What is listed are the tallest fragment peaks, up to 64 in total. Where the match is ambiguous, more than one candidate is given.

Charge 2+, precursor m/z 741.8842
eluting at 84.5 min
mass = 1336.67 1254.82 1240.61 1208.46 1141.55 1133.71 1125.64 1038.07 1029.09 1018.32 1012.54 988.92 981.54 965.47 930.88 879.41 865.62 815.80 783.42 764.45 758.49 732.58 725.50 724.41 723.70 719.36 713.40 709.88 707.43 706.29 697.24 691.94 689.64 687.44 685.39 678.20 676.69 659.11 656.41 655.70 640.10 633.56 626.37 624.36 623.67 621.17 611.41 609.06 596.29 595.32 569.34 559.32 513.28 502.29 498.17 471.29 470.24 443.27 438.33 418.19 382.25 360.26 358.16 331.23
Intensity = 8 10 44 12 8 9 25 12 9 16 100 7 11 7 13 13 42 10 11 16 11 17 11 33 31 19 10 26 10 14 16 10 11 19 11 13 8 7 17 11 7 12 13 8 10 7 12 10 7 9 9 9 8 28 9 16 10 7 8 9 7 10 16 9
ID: GK[+57.0215]DIFTFDGAVQK (confidence 0.40); alternatively [+57.0215]-GKDIFTFDGAVQK (confidence 0.30)
The fragments leave the site open.
Precursor neutral mass: 1481.754 Da
Fragment assignments, taking the likeliest candidate: {"502.29": "y5", "764.45": "y7", "865.62": "y8", "1012.54": "y9", "1125.64": "y10", "1240.61": "y11", "621.17": "y11^2+", "713.40": "y12^2+", "358.16": "b3", "471.29": "b4", "719.36": "b6", "981.54": "b8", "1208.46": "b11", "1336.67": "b12", "443.27": "a4"}

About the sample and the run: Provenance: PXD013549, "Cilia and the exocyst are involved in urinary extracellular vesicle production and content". Sample: Canis lupus familiaris. EVs from conditioned medium isolated by differential ultracentrifugation (143,000 x g); reduced, alkylated, trypsin-digested with deoxycholate, Strata-X cleanup; nano-LC C18 5–50% acetonitrile gradient on Orbitrap Elite. Sample conditions: strain: MDCK; material: extracellular vesicles from conditioned medium; medium: MEM with 5% exosome-depleted FBS; extract: ultracentrifugation pellet, tryptic digest. Digestion was done with trypsin. Run on LTQ Orbitrap Elite. Expect fragment mass errors of up to 0.5 m/z.